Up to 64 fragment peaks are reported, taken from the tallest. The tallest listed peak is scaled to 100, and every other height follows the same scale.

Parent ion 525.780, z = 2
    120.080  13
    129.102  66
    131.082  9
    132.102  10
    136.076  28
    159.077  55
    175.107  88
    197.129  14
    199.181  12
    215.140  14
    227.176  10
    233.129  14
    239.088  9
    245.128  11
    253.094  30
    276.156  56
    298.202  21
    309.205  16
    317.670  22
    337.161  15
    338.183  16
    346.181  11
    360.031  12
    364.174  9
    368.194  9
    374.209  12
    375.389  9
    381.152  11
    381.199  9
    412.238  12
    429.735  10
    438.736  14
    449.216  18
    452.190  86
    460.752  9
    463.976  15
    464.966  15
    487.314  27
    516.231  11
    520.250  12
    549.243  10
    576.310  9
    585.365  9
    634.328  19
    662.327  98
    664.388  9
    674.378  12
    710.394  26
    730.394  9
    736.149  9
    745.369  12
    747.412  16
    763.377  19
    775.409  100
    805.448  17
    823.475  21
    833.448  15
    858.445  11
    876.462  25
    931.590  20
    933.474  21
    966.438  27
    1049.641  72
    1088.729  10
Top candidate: AQHDPLLTGV - near certain
Formula: C46H75N13O15
Explained intensity: 41%
Backbone bonds with an ion: 7 of 9
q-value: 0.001
Labelled peaks: 775.409 is b7; 662.327 is b6; 175.107 is y2; 452.190 is b4; 276.156 is y3; 876.462 is b8; 933.474 is b9; 634.328 is a6; 747.412 is a7; 833.448 is y8-H2O; 337.161 is b3; 438.736 is b8(2+); 381.152 is QHD internal; 858.445 is b8-H2O; 549.243 is b5; 429.735 is b8-H2O(2+)

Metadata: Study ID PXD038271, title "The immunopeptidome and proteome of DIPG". The sample was prepared from Homo sapiens. The peptides were analyzed without enzymatic digestion.